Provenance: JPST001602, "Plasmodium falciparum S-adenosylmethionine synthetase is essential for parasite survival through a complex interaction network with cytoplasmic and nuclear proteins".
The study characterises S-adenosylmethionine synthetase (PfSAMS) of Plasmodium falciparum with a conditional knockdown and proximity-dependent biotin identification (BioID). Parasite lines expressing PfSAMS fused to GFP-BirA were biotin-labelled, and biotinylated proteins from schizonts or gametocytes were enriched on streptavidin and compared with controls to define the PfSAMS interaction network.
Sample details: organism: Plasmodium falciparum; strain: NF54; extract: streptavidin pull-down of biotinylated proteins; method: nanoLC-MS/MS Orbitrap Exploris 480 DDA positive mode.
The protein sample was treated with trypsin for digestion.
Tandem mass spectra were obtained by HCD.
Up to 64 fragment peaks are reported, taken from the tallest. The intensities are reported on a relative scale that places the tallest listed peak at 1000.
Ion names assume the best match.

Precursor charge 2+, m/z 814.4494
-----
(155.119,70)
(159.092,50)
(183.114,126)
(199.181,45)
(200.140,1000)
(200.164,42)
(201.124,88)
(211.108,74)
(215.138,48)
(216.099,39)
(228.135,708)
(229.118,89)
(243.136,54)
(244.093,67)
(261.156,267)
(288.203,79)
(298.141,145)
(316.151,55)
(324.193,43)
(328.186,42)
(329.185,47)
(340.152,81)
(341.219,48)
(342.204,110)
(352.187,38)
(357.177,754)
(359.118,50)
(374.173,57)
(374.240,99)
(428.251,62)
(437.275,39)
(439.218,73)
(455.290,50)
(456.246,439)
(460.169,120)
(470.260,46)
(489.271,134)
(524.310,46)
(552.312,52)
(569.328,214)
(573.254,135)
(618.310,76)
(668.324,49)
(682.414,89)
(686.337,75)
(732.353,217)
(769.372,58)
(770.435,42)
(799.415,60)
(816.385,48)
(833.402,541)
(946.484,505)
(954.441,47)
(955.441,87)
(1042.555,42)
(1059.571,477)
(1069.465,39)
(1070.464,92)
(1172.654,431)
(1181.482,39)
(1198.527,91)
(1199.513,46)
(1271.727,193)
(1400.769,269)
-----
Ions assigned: [(200.140, "a2"), (357.177, "b3"), (228.135, "b2"), (833.402, "y7"), (946.484, "y8"), (1059.571, "y9"), (456.246, "b4"), (1172.654, "y10"), (1400.769, "y12"), (261.156, "y2"), (732.353, "y6"), (569.328, "b5"), (1271.727, "y11"), (489.271, "y4"), (460.169, "int. TNED"), (342.204, "int. IEV"), (374.240, "y3"), (229.118, "int. EV"), (682.414, "b6"), (201.124, "int. EV-CO"), (340.152, "b3-NH3"), (618.310, "y5"), (211.108, "b2-NH3"), (439.218, "b4-NH3"), (244.093, "int. NE"), (428.251, "a4"), (243.136, "int. IE"), (359.118, "int. NED"), (455.290, "int. IEVL"), (215.138, "int. IT"), (329.185, "a3"), (324.193, "int. IEV-H2O"), (216.099, "int. TN")]
Best candidate: NIEVLLITNEDINK
Est. probability: 0.99
Calculated monoisotopic mass: 1626.8829 Da; Mass error: +0.9 ppm; Share of listed intensity explained: 80%; Bonds covered: 11 of 13; Observed mass: 1626.884 Da